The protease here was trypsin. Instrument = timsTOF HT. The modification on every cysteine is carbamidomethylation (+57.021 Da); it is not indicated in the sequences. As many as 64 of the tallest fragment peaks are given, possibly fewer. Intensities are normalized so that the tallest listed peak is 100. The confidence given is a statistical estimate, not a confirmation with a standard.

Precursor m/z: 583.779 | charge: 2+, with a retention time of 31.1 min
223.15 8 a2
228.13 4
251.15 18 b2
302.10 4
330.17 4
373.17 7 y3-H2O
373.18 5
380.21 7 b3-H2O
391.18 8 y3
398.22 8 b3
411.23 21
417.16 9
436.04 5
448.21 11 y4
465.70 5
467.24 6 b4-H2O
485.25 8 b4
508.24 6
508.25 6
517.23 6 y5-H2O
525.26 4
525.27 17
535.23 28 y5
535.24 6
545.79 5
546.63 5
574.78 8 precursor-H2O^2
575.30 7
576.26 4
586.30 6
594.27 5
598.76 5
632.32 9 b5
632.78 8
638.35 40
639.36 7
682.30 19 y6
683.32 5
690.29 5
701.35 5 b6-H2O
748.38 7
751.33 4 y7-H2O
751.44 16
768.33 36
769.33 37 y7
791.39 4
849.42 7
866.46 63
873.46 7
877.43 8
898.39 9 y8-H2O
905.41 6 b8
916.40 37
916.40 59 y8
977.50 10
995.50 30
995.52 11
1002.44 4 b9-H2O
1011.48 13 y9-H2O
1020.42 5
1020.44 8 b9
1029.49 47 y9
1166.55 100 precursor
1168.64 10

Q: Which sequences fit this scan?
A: HLFSFSGEDK (prob. 0.99)

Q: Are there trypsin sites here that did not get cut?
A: No missed sites.